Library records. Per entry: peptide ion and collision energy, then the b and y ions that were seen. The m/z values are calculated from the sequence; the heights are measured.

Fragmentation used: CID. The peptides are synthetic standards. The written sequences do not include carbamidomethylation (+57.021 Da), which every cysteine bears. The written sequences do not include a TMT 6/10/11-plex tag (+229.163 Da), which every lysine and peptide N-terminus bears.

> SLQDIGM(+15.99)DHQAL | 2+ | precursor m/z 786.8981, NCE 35
317.202	1	b1
331.198	1	y3
430.286	2	b2
468.257	6	y4
558.345	4	b3
583.283	3	y5
621.803	16	b9^2
673.372	56	b4
685.832	100	b10^2
721.351	65	b11^2
730.319	8	y6
843.477	3	b6
900.424	19	y8
990.513	5	b7
1015.451	2	y9
1105.540	13	b8
1242.599	9	b9
1256.594	1	y11

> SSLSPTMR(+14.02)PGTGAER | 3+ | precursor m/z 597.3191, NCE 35
175.119	7	y1
317.202	5	b1
344.175	5	y7^2
375.199	1	y3
404.234	7	b2
429.233	2	y8^2
432.220	4	y4
494.753	6	y9^2
517.318	14	b3
533.268	5	y5
545.277	11	y10^2
552.308	21	b8^2
590.289	4	y6
604.350	22	b4
629.345	4	b10^2
637.320	6	y12^2
679.869	3	b11^2
687.342	61	y7
693.862	9	y13^2
701.403	14	b5
708.379	11	b12^2
737.378	17	y14^2
743.898	27	b13^2
802.451	24	b6
808.419	100	b14^2
933.491	9	b7

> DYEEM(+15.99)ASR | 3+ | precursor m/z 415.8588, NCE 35
131.579	2	y2^2
175.119	14	y1
240.615	69	y4^2
262.151	27	y2
305.137	35	y5^2
333.188	54	y3
345.197	4	b1
369.658	50	y6^2
480.223	100	y4
508.260	96	b2
609.266	39	y5
637.303	36	b3
738.309	8	y6
766.346	4	b4

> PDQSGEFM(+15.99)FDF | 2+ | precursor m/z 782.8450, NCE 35
281.113	7	y2
428.182	21	y3
442.250	12	b2
570.308	38	b3
575.217	24	y4
657.341	24	b4
714.362	14	b5
722.285	50	y5
843.405	100	b6
851.328	5	y6
908.349	12	y7
990.473	74	b7
995.382	17	y8
1123.440	5	y9
1137.508	91	b8
1284.577	21	b9
1399.604	5	b10

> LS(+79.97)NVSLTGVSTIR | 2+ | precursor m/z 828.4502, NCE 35
288.203	3	y2
343.254	26	b1
389.251	7	y3
476.283	26	y4
510.253	12	b2
575.351	4	y5
624.296	7	b3
632.373	35	y6
723.364	46	b4
733.420	46	y7
810.396	62	b5
846.504	27	y8
923.480	5	b6
933.536	89	y9
1032.605	30	y10
1081.549	5	b8
1146.648	100	y11
1180.618	20	b9
1267.650	1	b10
1313.646	12	y12
1481.781	4	b12

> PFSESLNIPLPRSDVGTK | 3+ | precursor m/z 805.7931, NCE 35
376.276	13	y1
474.291	8	b2
477.323	3	y2
534.345	15	y3
544.817	11	y8^2
561.323	7	b3
633.413	57	y4
649.885	28	y10^2
690.366	21	b4
706.427	7	y11^2
748.440	5	y5
763.449	15	y12^2
777.398	15	b5
790.954	34	b12^2
819.991	7	y13^2
834.470	3	b13^2
835.472	10	y6
863.507	36	y14^2
890.482	7	b6
891.983	100	b14^2
928.028	15	y15^2
941.517	5	b15^2
970.028	3	b16^2
971.544	26	y16^2
1004.525	28	b7
1020.552	8	b17^2
1045.078	16	y17^2
1088.626	7	y8
1117.609	26	b8
1298.763	15	y10
1327.746	8	b10
1411.847	2	y11
1525.890	2	y12

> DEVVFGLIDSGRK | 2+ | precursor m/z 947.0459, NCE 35
345.197	9	b1
376.276	100	y1
474.240	23	b2
532.377	5	y2
573.308	27	b3
589.398	9	y3
611.361	9	y9^2
660.896	14	y10^2
672.377	32	b4
676.430	55	y4
759.412	23	b12^2
774.951	32	y12^2
791.457	32	y5
819.445	36	b5
876.466	32	b6
904.541	91	y6
989.551	23	b7
1017.625	14	y7
1074.647	14	y8
1102.635	18	b8
1217.661	45	b9
1221.715	23	y9
1304.694	9	b10
1320.784	18	y10
1361.715	5	b11
1419.852	14	y11
1517.816	23	b12
1548.895	9	y12

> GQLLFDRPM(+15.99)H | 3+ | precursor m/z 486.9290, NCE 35
156.077	7	y1
278.637	8	y4^2
287.192	1	b1
336.150	1	y5^2
400.165	6	y3
409.684	13	y6^2
415.250	17	b2
466.226	100	y7^2
528.334	39	b3
530.311	11	b7^2
556.266	2	y4
641.418	18	b4
652.355	62	b9^2
671.293	12	y5
818.361	23	y6
903.514	5	b6
931.445	2	y7